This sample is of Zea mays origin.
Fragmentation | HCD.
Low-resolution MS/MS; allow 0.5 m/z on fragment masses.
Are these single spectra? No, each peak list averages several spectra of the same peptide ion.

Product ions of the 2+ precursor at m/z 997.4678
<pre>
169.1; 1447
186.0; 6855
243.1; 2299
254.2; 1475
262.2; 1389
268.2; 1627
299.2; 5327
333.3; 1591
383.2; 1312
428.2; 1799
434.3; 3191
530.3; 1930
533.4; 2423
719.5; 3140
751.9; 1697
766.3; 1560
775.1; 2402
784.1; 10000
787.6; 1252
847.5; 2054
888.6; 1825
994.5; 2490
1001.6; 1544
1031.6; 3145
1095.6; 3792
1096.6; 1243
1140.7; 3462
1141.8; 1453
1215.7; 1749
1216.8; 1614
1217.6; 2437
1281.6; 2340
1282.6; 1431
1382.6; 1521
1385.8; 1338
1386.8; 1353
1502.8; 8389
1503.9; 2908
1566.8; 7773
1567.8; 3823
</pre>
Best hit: ANLEPSTWTM[+15.9949]QGEVTASR
Assignment confidence: near certain, 99%
Also possible: none in contention
Modified residues: oxidation on M10
Formula: C83H132N24O31S
Monoisotopic mass: 1992.9211 Da
Residues the ladder does not order: A1-N2, P5-S6, G12-E13, S17-R18
Interpreted peaks: y2 (262.2) | y3 (333.3) | y4 (434.3) | y5 (533.4) | y7 (719.5) | y8 (847.5) | y9 (994.5) | y10 (1095.6) | y11 (1281.6) | y12 (1382.6) | y14 (1566.8) | y14^2 (784.1) | b2 (186.0) | b3 (299.2) | b4 (428.2) | y14-H2O^2 (775.1) | b2-NH3 (169.1) | y10 iso1 (1096.6) | y11 iso1 (1282.6) | y14 iso1 (1567.8)